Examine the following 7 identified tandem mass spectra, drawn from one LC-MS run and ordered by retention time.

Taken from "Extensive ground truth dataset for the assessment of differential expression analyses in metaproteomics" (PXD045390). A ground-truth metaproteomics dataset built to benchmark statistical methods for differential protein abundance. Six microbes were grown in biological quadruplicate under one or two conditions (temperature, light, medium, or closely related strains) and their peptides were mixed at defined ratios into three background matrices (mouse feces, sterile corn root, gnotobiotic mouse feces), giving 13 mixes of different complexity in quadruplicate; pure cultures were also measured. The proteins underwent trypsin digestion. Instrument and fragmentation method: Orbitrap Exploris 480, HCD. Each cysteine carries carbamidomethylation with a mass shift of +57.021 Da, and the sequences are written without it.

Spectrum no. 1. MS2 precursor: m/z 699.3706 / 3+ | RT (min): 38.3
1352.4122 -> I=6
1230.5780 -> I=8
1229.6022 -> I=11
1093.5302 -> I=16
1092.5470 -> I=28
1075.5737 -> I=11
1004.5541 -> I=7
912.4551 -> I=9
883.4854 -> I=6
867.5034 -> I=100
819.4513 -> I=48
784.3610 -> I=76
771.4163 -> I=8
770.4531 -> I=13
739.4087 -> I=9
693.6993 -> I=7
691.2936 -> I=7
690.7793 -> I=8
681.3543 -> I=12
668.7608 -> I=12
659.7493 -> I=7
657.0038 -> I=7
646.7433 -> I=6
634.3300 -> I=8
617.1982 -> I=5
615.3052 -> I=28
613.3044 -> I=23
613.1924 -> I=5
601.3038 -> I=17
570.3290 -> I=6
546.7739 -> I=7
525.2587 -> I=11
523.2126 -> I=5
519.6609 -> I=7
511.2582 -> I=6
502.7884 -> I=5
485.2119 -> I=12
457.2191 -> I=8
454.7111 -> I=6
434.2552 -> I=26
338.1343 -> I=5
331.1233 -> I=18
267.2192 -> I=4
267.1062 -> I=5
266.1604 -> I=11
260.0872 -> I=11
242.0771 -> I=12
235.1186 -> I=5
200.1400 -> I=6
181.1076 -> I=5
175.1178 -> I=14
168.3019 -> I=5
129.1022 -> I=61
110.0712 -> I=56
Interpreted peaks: 110.0712 immonium H; 129.1022 y1-H2O+; 200.1400 internal-AK; 235.1186 internal-PH; 242.0771 b3-H2O+; 260.0872 b3+; 331.1233 b4+; 434.2552 y8++; 454.7111 b9++; 502.7884 y9++; 511.2582 b10++; 546.7739 b11++; 615.3052 b12++; 634.3300 internal-PHNTLA; 693.6993 p-NH3+++; 770.4531 y7+; 819.4513 y15++; 867.5034 y8+; 883.4854 y16++; 1004.5541 y9+; 1092.5470 b11+; 1229.6022 b12+
First choice: DSGAKPHNTLAHPAGERPLK
Posterior probability: 0.90
Molecular formula: C90H146N30O28
Mass error: -1.1 ppm
Intensity explained: 58%
From protein: Ribonucleoside-diphosphate reductase (nrdE, A0A8G2IQK9)
Position in protein: 10-29
Looks chimeric with: FAEHKPGEYYR/2 at m/z 698.84, with 175.1178 y1+; 485.2119 b4+; 613.3044 b5+; 784.3610 y6+; 912.4551 y7+

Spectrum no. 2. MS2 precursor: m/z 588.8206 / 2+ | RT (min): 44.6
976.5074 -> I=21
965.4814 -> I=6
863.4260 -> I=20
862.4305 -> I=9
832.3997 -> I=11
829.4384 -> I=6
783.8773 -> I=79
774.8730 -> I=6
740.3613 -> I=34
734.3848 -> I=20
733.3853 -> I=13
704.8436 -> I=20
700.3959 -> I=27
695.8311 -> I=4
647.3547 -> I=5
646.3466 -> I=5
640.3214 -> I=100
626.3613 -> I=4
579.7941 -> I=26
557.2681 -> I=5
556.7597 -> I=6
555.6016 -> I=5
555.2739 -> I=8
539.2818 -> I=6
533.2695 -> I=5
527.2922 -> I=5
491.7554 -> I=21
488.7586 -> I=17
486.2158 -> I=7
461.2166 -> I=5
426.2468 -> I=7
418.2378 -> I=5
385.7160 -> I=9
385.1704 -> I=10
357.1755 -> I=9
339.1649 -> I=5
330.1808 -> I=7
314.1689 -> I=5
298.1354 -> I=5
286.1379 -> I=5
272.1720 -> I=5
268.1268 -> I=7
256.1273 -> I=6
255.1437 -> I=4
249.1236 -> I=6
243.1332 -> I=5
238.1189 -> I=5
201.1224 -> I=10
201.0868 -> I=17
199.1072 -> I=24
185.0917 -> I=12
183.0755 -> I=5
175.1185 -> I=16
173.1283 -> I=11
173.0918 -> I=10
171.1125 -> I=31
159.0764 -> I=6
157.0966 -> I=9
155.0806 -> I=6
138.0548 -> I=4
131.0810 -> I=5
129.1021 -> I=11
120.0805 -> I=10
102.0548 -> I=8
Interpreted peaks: 102.0548 immonium E; 120.0805 immonium F; 129.1021 y1-H2O+; 173.1283 a2+; 201.1224 b2+; 330.1808 b3-H2O+; 488.7586 y9++; 539.2818 y10++; 700.3959 y7+; 829.4384 y8+; 976.5074 y9+
First choice: VTFEPVKGGDK
Posterior probability: 0.90
Molecular formula: C53H85N13O17
Mass error: +6.8 ppm
Intensity explained: 17%
Looks chimeric with: EALESLDKDR/2 at m/z 588.30, with 175.1185 y1+; 201.0868 b2+; 314.1689 b3+; 418.2378 y3+; 533.2695 y4+; 646.3466 y5+; 733.3853 y6+

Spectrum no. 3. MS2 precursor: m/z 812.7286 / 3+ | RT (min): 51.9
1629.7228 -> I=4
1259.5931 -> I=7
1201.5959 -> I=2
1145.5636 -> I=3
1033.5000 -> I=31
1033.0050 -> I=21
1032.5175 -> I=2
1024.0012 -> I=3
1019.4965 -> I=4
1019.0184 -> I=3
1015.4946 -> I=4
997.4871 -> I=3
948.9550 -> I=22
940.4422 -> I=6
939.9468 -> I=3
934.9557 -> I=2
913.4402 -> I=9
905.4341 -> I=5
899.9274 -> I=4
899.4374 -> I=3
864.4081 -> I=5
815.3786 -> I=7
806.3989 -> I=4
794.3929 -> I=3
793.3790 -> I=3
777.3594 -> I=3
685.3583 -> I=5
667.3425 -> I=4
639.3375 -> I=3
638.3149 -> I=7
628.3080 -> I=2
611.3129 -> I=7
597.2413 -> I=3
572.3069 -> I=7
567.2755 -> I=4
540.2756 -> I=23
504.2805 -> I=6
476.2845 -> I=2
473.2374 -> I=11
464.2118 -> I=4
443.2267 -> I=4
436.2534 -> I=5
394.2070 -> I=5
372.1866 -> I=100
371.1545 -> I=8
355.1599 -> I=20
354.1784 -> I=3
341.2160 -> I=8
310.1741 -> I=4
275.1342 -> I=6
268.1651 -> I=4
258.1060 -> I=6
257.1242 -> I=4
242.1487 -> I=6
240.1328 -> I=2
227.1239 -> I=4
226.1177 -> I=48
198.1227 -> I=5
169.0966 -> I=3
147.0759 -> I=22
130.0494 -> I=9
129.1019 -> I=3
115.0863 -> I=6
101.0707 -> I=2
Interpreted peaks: 101.0707 immonium Q; 130.0494 y1-NH3+; 147.0759 y1+; 169.0966 b2-NH3+; 198.1227 internal-QP-CO; 226.1177 internal-QP; 240.1328 internal-APA; 257.1242 y2-H2O+; 258.1060 y2-NH3+; 268.1651 internal-PVA; 275.1342 y2+; 354.1784 y3-H2O+; 355.1599 y3-NH3+; 371.1545 internal-EPGS; 372.1866 y3+; 394.2070 internal-PAPQ; 436.2534 internal-PVAPA; 443.2267 y4+; 464.2118 b4+; 540.2756 y5+; 567.2755 internal-PGSEPV; 611.3129 y6+; 777.3594 b7+; 815.3786 b15++; 905.4341 b8+; 913.4402 b17++; 939.9468 b18-H2O++; 940.4422 b18-NH3++; 948.9550 b18++; 997.4871 b19++; 1015.4946 b9-H2O+; 1024.0012 b20-H2O++; 1033.0050 b20++; 1033.5000 b9+; 1145.5636 b22++; 1259.5931 b11+; 1629.7228 b15+
First choice: KGYDQANKQPEPGSEPVAPAPQQ
Posterior probability: 0.99
Molecular formula: C105H162N30O37
Mass error: -3.2 ppm
Intensity explained: 78%

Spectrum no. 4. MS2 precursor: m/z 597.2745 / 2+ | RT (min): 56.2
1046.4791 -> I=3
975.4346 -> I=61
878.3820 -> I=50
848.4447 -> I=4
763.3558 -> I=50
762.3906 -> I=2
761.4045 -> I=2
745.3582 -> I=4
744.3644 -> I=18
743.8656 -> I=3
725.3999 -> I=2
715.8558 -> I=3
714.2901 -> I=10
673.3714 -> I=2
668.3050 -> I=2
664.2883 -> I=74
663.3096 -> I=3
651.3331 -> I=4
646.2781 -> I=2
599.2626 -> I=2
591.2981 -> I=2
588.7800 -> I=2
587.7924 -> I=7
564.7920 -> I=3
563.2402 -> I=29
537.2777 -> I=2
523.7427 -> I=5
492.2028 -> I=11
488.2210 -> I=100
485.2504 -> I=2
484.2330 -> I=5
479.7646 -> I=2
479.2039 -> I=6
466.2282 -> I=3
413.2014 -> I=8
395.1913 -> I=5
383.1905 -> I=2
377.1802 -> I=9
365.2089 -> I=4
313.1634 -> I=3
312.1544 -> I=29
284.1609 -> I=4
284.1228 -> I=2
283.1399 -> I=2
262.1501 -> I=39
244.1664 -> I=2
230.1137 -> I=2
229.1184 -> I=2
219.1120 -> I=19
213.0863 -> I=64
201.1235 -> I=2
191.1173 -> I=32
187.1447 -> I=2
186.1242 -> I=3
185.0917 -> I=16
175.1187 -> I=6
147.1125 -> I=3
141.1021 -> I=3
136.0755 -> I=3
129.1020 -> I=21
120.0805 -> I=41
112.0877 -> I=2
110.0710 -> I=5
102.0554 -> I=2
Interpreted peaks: 112.0877 immonium R-NH3; 120.0805 immonium F; 175.1187 y1+; 185.0917 internal-PD-CO; 191.1173 a2+; 201.1235 internal-VT; 213.0863 internal-PD; 219.1120 b2+; 262.1501 y2+; 284.1228 internal-APD; 312.1544 internal-PDV; 377.1802 y3+; 383.1905 internal-APDV; 413.2014 internal-PDVT; 488.2210 y9++; 492.2028 y4+; 523.7427 y10++; 563.2402 y5+; 599.2626 internal-PDVTAD; 646.2781 y6-H2O+; 664.2883 y6+; 763.3558 y7+; 878.3820 y8+; 975.4346 y9+; 1046.4791 y10+
First choice: FAPDVTADDSR
Posterior probability: 0.99
Molecular formula: C50H76N14O20
Mass error: -1.3 ppm
Intensity explained: 81%

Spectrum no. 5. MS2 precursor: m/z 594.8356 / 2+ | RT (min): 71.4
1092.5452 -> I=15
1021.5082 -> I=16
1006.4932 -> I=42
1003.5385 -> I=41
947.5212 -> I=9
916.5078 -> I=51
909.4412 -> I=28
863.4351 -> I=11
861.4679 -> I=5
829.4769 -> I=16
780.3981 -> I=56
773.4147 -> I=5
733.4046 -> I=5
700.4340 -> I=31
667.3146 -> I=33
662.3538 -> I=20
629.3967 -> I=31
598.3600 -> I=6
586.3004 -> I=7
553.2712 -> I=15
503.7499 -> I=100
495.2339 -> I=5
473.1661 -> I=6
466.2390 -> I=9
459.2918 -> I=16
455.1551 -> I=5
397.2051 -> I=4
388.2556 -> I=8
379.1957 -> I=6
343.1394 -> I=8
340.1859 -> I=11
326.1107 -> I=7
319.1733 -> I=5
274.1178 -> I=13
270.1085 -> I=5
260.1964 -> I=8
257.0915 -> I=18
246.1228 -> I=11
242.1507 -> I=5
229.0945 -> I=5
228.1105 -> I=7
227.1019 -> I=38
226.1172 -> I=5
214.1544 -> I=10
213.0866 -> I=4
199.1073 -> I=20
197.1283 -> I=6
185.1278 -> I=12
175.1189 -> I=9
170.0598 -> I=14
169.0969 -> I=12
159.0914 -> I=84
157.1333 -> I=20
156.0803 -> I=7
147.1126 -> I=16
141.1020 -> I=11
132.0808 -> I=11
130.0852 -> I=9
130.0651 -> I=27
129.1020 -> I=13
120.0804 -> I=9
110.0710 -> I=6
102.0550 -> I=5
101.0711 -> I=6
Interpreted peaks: 101.0711 a1+; 129.1020 y1-H2O+; 130.0852 y1-NH3+; 147.1126 y1+; 214.1544 a2+; 242.1507 b2+; 260.1964 y2+; 397.2051 b4-NH3+; 662.3538 y6+; 947.5212 y9+
First choice: QITAIPM[Oxidation]SALK
Posterior probability: 0.90
Molecular formula: C52H93N13O16S
Mass error: -1.5 ppm
Intensity explained: 9%
Looks chimeric with: WSSEAGLAQLK/2 at m/z 595.31, with 274.1178 b2+; 388.2556 y3+; 459.2918 y4+; 629.3967 y6+; 700.4340 y7+; 829.4769 y8+; 916.5078 y9+; 1003.5385 y10+

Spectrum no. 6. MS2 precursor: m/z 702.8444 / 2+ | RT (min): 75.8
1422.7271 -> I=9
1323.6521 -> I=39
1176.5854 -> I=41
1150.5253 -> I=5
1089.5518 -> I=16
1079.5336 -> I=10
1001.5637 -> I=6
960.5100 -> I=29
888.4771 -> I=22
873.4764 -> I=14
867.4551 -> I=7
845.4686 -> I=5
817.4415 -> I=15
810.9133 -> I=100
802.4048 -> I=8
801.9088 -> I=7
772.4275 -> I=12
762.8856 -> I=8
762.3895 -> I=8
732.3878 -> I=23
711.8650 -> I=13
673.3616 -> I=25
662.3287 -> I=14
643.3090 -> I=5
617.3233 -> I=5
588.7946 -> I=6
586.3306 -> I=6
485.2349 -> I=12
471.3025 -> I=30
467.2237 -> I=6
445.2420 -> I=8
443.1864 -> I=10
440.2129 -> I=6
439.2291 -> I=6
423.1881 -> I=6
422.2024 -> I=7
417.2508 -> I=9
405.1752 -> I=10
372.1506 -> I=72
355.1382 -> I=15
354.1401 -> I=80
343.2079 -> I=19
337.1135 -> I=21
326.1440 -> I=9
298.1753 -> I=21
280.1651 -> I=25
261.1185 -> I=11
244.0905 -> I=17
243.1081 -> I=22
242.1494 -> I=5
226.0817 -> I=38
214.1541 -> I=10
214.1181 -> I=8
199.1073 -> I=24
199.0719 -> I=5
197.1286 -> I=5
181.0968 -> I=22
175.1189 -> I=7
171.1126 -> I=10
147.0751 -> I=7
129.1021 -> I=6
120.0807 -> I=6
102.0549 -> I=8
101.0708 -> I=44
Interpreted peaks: 101.0708 a2+; 129.1021 y1-H2O+; 226.0817 b3-H2O+; 244.0905 b3+; 617.3233 y7+; 817.4415 y9+; 888.4771 y10+; 1001.5637 y11+
First choice: AGDCLALSGDLGAGK
Posterior probability: 0.90
Molecular formula: C57H97N17O22S
Mass error: +2.0 ppm
Intensity explained: 14%
Looks chimeric with: ENQIPTVFSESTVSDKPAR/3 at m/z 702.35, with 175.1189 y1+; 343.2079 y3+; 372.1506 b3+; 471.3025 y4+; 485.2349 b4+; 586.3306 y5+; 673.3616 y6+; 772.4275 y7+; 873.4764 y8+; 960.5100 y9+; 1089.5518 y10+; 1176.5854 y11+; 1323.6521 y12+; 1422.7271 y13+

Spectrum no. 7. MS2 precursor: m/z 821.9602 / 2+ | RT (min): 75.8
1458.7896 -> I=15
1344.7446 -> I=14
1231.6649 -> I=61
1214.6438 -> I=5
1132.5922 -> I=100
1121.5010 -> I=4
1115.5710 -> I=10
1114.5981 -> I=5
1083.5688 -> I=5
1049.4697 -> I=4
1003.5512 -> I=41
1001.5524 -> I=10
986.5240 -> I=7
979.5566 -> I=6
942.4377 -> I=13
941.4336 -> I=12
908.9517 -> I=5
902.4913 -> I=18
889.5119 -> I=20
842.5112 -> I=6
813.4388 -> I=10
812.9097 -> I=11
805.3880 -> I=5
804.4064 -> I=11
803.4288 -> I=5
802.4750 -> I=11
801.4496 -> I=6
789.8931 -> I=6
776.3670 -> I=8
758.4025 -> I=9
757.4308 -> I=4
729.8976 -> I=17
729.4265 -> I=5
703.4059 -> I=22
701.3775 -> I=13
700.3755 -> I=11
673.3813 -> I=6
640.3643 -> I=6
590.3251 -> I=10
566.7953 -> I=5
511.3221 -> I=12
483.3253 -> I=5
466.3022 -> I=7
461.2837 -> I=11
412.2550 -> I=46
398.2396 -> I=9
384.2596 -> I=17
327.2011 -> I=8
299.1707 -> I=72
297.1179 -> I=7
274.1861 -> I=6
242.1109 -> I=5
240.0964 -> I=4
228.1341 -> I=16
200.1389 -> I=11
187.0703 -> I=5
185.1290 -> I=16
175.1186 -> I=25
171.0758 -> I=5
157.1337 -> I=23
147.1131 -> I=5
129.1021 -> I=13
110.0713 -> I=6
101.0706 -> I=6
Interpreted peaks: 157.1337 a2+; 175.1186 y1+; 185.1290 b2+; 200.1389 internal-AK; 228.1341 internal-IN; 299.1707 b3+; 327.2011 internal-NLV; 384.2596 a4+; 412.2550 b4+; 461.2837 y4+; 483.3253 a5+; 511.3221 b5+; 566.7953 y10++; 590.3251 y5+; 640.3643 b6+; 703.4059 y6+; 729.8976 y13++; 802.4750 y7+; 813.4388 p-NH3++; 889.5119 y8+; 986.5240 y9-NH3+; 1003.5512 y9+; 1115.5710 y10-NH3+; 1132.5922 y10+; 1214.6438 y11-NH3+; 1231.6649 y11+; 1344.7446 y12+; 1458.7896 y13+
First choice: AINLVENSVLESAKR
Posterior probability: 0.99
Molecular formula: C70H123N21O24
Mass error: +0.5 ppm
Intensity explained: 70%